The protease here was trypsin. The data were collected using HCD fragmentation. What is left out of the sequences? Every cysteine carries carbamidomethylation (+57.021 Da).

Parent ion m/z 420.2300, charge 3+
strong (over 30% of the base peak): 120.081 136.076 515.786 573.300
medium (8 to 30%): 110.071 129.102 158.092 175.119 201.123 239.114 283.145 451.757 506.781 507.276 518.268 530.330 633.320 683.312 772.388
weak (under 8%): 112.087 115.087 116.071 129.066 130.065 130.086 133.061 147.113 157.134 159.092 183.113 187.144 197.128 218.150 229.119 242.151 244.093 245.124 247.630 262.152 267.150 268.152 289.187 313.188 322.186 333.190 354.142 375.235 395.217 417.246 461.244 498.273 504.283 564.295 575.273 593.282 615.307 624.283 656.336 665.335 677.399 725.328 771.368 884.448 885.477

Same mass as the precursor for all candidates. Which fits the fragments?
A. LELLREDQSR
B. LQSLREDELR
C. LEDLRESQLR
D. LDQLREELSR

Answer: D

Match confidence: 99%
Matched peaks: 175.119 (y1) | 262.152 (y2) | 375.235 (y3) | 504.283 (y4) | 633.320 (y5) | 395.217 (y6²⁺) | 451.757 (y7²⁺) | 515.786 (y8²⁺) | 573.300 (y9²⁺) | 229.119 (b2) | 884.448 (b7) | 158.092 (y1-NH3) | 245.124 (y2-NH3) | 615.307 (y5-H2O) | 772.388 (y6-NH3) | 885.477 (y7-NH3) | 506.781 (y8-H2O²⁺) | 507.276 (y8-NH3²⁺) | 564.295 (y9-H2O²⁺) | 201.123 (a2) | 242.151 (int. QL) | 244.093 (int. DQ) | 112.087 (Imm-R-NH3)